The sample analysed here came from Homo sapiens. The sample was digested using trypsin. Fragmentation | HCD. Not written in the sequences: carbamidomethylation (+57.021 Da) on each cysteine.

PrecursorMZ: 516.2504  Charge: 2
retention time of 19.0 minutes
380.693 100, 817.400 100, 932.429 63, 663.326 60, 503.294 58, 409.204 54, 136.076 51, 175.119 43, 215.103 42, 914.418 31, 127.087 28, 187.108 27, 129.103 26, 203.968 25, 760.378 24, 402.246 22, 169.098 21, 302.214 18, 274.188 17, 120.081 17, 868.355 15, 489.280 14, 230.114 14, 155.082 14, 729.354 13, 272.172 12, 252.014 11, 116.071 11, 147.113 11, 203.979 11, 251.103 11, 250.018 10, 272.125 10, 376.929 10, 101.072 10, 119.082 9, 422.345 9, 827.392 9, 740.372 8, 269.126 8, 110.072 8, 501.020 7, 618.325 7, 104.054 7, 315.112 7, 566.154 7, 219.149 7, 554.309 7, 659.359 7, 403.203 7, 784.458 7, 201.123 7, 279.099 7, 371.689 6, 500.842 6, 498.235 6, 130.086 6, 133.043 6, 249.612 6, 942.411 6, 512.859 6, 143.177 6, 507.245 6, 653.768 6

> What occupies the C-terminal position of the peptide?
That is arginine (R).

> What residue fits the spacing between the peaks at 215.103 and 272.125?
The gap is 57.022, which matches glycine (G), residue mass 57.021.

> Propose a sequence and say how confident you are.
{"VDGPCTQVR": "very high, 99%"}

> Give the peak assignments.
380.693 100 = y6^2, 817.400 100 = y7, 932.429 63 = y8, 663.326 60 = y5, 503.294 58 = y4, 409.204 54 = y7^2, 136.076 51 = unassigned, 175.119 43 = y1, 215.103 42 = b2, 914.418 31 = y8-18, 127.087 28 = int(GP-28), 187.108 27 = a2, 129.103 26 = unassigned, 203.968 25 = unassigned, 760.378 24 = y6, 402.246 22 = y3, 169.098 21 = unassigned, 302.214 18 = unassigned, 274.188 17 = y2, 120.081 17 = unassigned, 868.355 15 = unassigned, 489.280 14 = unassigned, 230.114 14 = int(TQ), 155.082 14 = int(GP), 729.354 13 = unassigned, 272.172 12 = unassigned, 252.014 11 = unassigned, 116.071 11 = unassigned, 147.113 11 = unassigned, 203.979 11 = unassigned, 251.103 11 = unassigned, 250.018 10 = unassigned, 272.125 10 = b3, 376.929 10 = unassigned, 101.072 10 = imm(Q), 119.082 9 = unassigned, 422.345 9 = unassigned, 827.392 9 = unassigned, 740.372 8 = unassigned, 269.126 8 = unassigned, 110.072 8 = unassigned, 501.020 7 = unassigned, 618.325 7 = unassigned, 104.054 7 = unassigned, 315.112 7 = int(GPC), 566.154 7 = unassigned, 219.149 7 = unassigned, 554.309 7 = unassigned, 659.359 7 = unassigned, 403.203 7 = unassigned, 784.458 7 = unassigned, 201.123 7 = unassigned, 279.099 7 = unassigned, 371.689 6 = y6-18^2, 500.842 6 = unassigned, 498.235 6 = unassigned, 130.086 6 = unassigned, 133.043 6 = imm(C(cam)), 249.612 6 = unassigned, 942.411 6 = unassigned, 512.859 6 = unassigned, 143.177 6 = unassigned, 507.245 6 = prec-18^2, 653.768 6 = unassigned

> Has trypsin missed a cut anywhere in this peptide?
Missed cleavages: none.

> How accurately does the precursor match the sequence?
Referenced to the computed m/z of 516.2506, the error is -0.3 ppm.